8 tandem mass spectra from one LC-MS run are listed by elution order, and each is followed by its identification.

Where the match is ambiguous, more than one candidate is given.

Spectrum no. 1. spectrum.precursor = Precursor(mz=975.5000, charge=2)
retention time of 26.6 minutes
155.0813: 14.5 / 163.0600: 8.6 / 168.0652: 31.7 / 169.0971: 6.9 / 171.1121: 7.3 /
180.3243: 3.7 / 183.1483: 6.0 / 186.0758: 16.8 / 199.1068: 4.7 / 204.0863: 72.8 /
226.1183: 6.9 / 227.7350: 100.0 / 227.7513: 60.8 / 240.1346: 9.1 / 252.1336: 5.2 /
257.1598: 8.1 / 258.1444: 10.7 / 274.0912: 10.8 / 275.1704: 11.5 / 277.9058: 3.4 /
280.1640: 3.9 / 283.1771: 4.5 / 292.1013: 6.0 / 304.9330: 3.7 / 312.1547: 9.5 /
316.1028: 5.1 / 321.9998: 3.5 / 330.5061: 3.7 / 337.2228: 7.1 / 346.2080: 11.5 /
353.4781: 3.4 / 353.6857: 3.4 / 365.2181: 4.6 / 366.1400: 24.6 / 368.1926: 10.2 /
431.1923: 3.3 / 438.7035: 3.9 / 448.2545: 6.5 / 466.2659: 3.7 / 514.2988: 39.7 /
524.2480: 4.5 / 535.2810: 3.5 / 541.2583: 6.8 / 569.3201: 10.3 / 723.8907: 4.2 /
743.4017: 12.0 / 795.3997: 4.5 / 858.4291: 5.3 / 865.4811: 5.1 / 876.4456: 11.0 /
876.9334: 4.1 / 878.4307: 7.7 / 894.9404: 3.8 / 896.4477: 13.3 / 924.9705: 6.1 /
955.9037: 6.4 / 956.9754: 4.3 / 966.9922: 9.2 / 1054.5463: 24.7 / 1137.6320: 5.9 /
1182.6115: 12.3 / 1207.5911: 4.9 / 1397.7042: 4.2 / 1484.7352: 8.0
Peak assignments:
mz,ion
275.1704,y2 +QK
346.2080,y3 +A
514.2988,y5 +PA
743.4017,y7 +TQ
858.4291,y8 +D
1054.5463,y10 +PV
1182.6115,y12 +GA
1397.7042,y14 +SQ
1484.7352,y15 +S
876.4456,y18²⁺ +GPL
924.9705,y19²⁺ +P
199.1068,b2 +TP
466.2659,b5 +GPL
896.4477,b10
1207.5911,b13 +PVD
257.1598,y2-H2O
258.1444,y2-NH3
448.2545,b5-H2O
535.2810,b6-H2O
878.4307,b10-H2O
171.1121,a2
966.9922,precursor-NH3²⁺
226.1183,int GAP
240.1346,int PAA
252.1336,int PGP
312.1547,int PVD
365.2181,int PGPL
368.1926,int QPAA
541.2583,int PVDTQ
Best hit: TPGPLSSQGAPVDTQPAAQK
Confidence: 99%
Next best: none in contention

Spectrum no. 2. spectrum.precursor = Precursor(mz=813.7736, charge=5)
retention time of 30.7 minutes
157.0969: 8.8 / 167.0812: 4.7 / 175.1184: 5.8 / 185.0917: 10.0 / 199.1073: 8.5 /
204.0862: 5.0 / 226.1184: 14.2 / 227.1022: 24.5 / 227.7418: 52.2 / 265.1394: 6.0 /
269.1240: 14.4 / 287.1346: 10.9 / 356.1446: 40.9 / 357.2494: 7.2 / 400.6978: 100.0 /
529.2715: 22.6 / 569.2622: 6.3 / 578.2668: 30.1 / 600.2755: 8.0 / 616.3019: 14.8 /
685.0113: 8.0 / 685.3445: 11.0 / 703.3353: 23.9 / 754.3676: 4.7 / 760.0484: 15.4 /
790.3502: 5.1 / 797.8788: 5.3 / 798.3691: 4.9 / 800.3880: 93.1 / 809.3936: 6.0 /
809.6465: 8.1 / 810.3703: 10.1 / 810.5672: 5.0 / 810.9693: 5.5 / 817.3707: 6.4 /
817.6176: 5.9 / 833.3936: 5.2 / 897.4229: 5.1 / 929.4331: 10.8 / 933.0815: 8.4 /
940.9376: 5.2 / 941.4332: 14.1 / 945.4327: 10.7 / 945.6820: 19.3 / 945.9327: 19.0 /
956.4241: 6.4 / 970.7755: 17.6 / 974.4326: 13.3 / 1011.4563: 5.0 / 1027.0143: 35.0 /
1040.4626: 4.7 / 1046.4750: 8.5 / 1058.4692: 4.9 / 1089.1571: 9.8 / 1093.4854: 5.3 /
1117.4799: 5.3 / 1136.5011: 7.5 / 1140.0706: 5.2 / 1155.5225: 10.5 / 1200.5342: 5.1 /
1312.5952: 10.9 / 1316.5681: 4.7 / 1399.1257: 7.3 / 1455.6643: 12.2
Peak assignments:
mz,ion
175.1184,y1 +R
529.2715,y4 +PQE
265.1394,y4²⁺
616.3019,y5 +S
703.3353,y6 +S
800.3880,y7 +P
400.6978,y7²⁺
929.4331,y8 +E
1058.4692,y9 +E
1155.5225,y10 +P
578.2668,y10²⁺
1011.4563,y18²⁺
1136.5011,y20²⁺ +SY
1200.5342,y21²⁺ +Q
287.1346,b3 +ASQ
797.8788,b16²⁺
833.3936,b17²⁺ +A
897.4229,b18²⁺ +Q
940.9376,b19²⁺ +S
1399.1257,b27²⁺
933.0815,b27³⁺
1455.6643,b28²⁺ +L
970.7755,b28³⁺
1089.1571,b31³⁺ +PEE
1040.4626,y9-H2O
569.2622,y10-H2O²⁺
269.1240,b3-H2O
810.3703,precursor-NH3⁵⁺
157.0969,int PS-CO
167.0812,int PS-H2O
185.0917,int PS
199.1073,int PE-CO
226.1184,int QP
227.1022,int PE
356.1446,int PEE
810.5672,precursor-NH3⁵⁺+i
Best hit: ASQPSPPAHEAGYSTLAQSYTSDHPSELPEEPSSPQER
Confidence: 90%
Next best: none in contention

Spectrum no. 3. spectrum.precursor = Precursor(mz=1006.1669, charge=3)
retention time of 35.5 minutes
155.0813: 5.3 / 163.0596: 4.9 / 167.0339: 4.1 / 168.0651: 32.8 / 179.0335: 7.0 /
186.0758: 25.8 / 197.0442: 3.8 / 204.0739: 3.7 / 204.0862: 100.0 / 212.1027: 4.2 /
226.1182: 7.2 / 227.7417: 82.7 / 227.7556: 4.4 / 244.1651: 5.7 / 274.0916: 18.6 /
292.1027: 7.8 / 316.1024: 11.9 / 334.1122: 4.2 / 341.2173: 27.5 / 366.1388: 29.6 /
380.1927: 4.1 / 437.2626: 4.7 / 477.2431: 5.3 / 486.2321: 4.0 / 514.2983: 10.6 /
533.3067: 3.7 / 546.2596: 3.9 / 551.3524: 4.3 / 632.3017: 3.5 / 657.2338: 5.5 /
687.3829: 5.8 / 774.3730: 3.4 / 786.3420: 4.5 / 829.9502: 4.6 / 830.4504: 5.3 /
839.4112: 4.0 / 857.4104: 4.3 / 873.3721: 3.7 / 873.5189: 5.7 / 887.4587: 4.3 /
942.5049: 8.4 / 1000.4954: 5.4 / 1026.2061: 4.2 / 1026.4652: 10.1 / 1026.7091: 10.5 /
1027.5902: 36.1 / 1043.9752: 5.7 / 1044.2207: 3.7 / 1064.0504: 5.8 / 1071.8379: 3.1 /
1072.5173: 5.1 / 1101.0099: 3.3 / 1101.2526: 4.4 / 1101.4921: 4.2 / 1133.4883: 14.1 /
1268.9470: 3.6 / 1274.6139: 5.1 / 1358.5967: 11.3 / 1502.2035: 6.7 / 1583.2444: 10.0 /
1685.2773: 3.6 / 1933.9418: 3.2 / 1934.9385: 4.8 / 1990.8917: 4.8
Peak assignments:
mz,ion
244.1651,y2 +PK
341.2173,y3 +P
551.3524,y5 +PL
873.5189,y8 +PPQ
437.2626,y8²⁺
1027.5902,y10 +PG
514.2983,y10²⁺
829.9502,y16²⁺
942.5049,y19²⁺ +PGA
155.0813,b2 +GP
380.1927,b4 +QP
786.3420,b7 +NYE
873.3721,b8 +S
1133.4883,b10 +PY
1358.5967,b13 +PGA
1064.0504,y21-NH3²⁺
1000.4954,precursor-NH3³⁺
226.1182,int PGA
477.2431,int PGPPQ
486.2321,int PYPGA
533.3067,int PPQPL
632.3017,int PTFGTQ
830.4504,y16²⁺+i
Best hit: GPQPNYESPYPGAPTFGTQPGPPQPLPPK
Confidence: 90%
Next best: none in contention

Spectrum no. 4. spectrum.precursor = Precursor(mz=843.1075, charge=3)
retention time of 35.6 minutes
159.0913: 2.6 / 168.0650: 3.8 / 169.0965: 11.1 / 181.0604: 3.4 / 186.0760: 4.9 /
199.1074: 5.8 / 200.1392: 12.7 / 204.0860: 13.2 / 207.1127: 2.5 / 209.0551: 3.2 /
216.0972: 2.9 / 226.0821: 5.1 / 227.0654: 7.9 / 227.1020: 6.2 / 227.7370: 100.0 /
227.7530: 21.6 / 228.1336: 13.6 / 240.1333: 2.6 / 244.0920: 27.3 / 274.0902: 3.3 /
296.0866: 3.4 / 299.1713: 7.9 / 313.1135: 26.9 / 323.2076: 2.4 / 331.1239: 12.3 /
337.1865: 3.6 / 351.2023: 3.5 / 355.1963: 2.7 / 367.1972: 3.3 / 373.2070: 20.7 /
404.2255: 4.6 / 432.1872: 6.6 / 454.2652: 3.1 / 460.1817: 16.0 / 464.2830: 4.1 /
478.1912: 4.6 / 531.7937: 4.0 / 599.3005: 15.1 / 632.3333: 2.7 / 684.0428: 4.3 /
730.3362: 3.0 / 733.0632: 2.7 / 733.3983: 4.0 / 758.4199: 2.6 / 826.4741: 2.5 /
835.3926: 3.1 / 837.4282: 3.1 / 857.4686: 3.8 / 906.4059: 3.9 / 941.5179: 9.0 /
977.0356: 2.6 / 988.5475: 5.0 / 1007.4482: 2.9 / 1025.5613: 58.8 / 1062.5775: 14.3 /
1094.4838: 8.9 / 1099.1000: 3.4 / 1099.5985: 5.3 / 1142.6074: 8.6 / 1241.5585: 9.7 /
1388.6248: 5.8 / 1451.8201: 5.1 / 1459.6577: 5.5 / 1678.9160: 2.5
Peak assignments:
mz,ion
373.2070,y3 +PEK
599.3005,y5 +PE
1062.5775,y10
531.7937,y10²⁺
758.4199,y14²⁺
857.4686,y16²⁺ +PT
941.5179,y18²⁺ +PA
977.0356,y19²⁺ +A
1025.5613,y20²⁺ +P
1099.1000,y21²⁺ +F
733.0632,y21³⁺
1142.6074,y22²⁺ +S
244.0920,b2 +DQ
331.1239,b3 +S
478.1912,b4 +F
355.1963,y3-H2O
226.0821,b2-H2O
227.0654,b2-NH3
313.1135,b3-H2O
460.1817,b4-H2O
216.0972,a2
837.4282,precursor-NH3³⁺
169.0965,int PA
199.1074,int PT
227.1020,int PE
240.1333,int APA
337.1865,int PAPA
351.2023,int PGPV
367.1972,int PAPT
454.2652,int PLKD
464.2830,int PGPVI
733.3983,y21³⁺+i
1099.5985,y21²⁺+i
Best hit: DQSFPAPAPTPLKDPGPVIPEPEK
Confidence: 90%
Next best: none in contention
Looks chimeric with: NIAFFSTNC(cam)VEGTAR [z=2] - b2 228.1336, b3 299.1713, y4 404.2255, y6 632.3333, y8 906.4059, y9 1007.4482, y10 1094.4838, y11 1241.5585, y12 1388.6248, y13 1459.6577

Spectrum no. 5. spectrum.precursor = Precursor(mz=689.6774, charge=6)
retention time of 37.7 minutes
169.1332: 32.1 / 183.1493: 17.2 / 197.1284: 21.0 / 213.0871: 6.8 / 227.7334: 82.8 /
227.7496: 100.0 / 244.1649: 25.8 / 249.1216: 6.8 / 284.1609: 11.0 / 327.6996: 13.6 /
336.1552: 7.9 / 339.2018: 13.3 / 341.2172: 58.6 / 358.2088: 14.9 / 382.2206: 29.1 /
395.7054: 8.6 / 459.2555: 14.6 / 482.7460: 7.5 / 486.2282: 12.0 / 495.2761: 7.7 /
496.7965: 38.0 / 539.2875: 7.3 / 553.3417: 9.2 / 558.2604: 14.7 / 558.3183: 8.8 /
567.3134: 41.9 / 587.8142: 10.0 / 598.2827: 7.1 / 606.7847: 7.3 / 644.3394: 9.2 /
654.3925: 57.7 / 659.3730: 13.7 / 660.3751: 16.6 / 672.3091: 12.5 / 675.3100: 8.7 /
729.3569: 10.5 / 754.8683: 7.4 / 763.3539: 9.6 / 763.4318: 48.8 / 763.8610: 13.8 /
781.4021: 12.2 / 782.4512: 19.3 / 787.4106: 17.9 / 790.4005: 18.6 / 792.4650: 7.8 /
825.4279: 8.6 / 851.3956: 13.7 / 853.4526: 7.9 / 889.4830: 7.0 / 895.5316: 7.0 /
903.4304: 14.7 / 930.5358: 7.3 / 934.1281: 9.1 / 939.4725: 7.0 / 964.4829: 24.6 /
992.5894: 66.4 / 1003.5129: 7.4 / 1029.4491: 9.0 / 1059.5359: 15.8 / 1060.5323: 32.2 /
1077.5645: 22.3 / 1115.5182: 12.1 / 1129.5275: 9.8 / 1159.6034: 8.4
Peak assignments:
mz,ion
244.1649,y2 +PK
341.2172,y3 +P
567.3134,y5 +PE
284.1609,y5²⁺
763.4318,y7 +PV
382.2206,y7²⁺
781.4021,y23³⁺
903.4304,b9
1115.5182,b11 +PD
558.2604,b11²⁺
606.7847,b12²⁺ +P
672.3091,b13²⁺ +M
763.3539,b15-H2O²⁺
336.1552,int SFT
763.8610,b15-H2O²⁺+i
Best hit: APSHQGPVEPDPMLSFTPVTLQSRPEPSSGDGAPVPEPPK
Confidence: 90%
Next best: none in contention
Looks chimeric with: AGQTQPNPGILPIQPALTPR [z=3] - b5 486.2282, y6 654.3925, y7 782.4512, b9 851.3956, y8 895.5316, b10 964.4829, y9 992.5894, b11 1077.5645

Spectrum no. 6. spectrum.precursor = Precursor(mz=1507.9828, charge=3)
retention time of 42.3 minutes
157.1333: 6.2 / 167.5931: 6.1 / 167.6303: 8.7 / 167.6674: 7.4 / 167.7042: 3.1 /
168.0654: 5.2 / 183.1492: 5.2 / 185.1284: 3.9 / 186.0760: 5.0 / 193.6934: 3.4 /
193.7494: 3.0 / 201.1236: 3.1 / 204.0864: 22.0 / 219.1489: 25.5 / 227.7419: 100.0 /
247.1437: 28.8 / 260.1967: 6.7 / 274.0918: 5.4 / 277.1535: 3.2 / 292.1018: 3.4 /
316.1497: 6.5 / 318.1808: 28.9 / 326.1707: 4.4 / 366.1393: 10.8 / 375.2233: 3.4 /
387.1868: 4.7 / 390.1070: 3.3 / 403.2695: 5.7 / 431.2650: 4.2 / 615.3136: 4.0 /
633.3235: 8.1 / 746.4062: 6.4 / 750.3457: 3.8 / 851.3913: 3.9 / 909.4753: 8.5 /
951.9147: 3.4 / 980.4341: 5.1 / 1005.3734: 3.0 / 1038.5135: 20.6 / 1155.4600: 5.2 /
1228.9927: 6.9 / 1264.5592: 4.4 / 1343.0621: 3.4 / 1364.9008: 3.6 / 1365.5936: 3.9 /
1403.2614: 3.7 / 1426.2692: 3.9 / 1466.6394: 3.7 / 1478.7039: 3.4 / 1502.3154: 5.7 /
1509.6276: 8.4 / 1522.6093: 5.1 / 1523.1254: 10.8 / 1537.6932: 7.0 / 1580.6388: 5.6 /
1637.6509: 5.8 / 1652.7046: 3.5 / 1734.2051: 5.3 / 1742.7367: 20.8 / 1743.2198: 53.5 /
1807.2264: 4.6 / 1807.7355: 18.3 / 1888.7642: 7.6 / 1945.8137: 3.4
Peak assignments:
mz,ion
260.1967,y2 +IK
375.2233,y3 +D
750.3457,y6 +TC(cam)N
851.3913,y7 +T
980.4341,y8 +E
1264.5592,y10 +HF
1537.6932,y13 +ATT
1652.7046,y14 +D
951.9147,y16²⁺ +SY
1155.4600,y19²⁺ +C(cam)SC(cam)
1228.9927,y20²⁺ +F
1522.6093,y26²⁺
1637.6509,y28²⁺ +DD
1807.2264,y31²⁺ +EPI
1888.7642,y32²⁺ +Y
247.1437,b2 +FV
318.1808,b3 +A
431.2650,b4 +I
633.3235,b6 +SD
746.4062,b7 +L
909.4753,b8 +Y
1038.5135,b9 +E
1478.7039,b13
316.1497,y5-H2O²⁺
1734.2051,y30-NH3²⁺
615.3136,b6-H2O
219.1489,a2
403.2695,a4
1502.3154,precursor-NH3³⁺
157.1333,int AI-CO
185.1284,int AI
201.1236,int IS
277.1535,int LY
326.1707,int PID
387.1868,int AISD
390.1070,int C(cam)ND
1807.7355,y31²⁺+i
Best hit: FVAISDLYEPIDDGSESQVFC(cam)SC(cam)SYDATTHFETTC(cam)NDIK
Confidence: 99%
Next best: none in contention

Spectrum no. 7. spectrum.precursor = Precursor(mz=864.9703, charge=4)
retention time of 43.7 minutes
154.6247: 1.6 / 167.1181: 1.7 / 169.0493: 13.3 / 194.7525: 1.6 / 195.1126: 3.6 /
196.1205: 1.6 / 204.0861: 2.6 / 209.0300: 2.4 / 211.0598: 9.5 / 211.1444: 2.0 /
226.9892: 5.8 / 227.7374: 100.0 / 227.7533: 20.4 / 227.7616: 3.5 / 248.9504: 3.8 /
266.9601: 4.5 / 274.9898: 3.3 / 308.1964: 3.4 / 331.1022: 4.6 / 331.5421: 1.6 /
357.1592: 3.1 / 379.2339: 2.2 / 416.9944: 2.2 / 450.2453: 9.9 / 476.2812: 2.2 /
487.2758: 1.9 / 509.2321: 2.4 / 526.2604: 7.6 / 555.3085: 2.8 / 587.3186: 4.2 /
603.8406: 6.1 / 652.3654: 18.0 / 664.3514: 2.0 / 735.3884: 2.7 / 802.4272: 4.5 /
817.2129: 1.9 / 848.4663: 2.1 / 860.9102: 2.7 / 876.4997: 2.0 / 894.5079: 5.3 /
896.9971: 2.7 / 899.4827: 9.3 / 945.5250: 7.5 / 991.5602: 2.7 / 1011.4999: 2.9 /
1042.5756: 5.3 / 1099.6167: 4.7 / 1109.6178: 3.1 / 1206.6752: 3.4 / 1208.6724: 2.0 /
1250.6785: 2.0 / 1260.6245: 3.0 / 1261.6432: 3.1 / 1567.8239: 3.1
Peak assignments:
mz,ion
802.4272,y8
899.4827,y9 +P
450.2453,y9²⁺
1109.6178,y11 +PL
555.3085,y11²⁺
1206.6752,y12 +P
603.8406,y12²⁺
652.3654,y13²⁺ +P
848.4663,y17²⁺
896.9971,y18²⁺ +P
945.5250,y19²⁺ +P
526.2604,b6
1260.6245,b13
1567.8239,b16 +PPL
509.2321,b6-NH3
308.1964,int PIP
357.1592,int PC(cam)V
379.2339,int PAPI
587.3186,int PPPPPT
664.3514,int PIPC(cam)VP
Best hit: GNPSAVPAPIPC(cam)VPPLPPPPPTPPPLPPASALSEK
Confidence: 90%
Next best: none in contention

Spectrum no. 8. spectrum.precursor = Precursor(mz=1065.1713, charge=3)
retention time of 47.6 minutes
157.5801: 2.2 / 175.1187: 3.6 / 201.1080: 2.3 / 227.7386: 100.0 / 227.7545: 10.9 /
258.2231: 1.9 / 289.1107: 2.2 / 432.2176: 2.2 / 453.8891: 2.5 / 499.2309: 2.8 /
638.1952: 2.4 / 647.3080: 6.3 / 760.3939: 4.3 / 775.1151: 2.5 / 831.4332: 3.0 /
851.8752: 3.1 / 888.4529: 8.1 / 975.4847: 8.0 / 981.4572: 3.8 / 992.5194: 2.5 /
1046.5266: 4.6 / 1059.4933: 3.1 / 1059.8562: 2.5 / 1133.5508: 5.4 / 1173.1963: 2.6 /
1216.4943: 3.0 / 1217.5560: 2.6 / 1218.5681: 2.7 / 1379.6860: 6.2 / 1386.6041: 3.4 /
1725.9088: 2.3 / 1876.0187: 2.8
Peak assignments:
mz,ion
175.1187,y1 +R
432.2176,y3 +QE
647.3080,y5 +SQ
760.3939,y6 +L
831.4332,y7 +A
888.4529,y8 +G
975.4847,y9 +S
1046.5266,y10 +A
1133.5508,y11 +S
1379.6860,y13 +FV
499.2309,b5
1216.4943,b12
1386.6041,b14 +GL
1059.4933,precursor-NH3³⁺
Best hit: C(cam)APAVDGDSQSQGLIDSIFVSASGALSQQER
Confidence: 90%
Next best: none in contention

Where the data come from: The enzyme used for digestion was trypsin. The spectra were recorded with HCD fragmentation.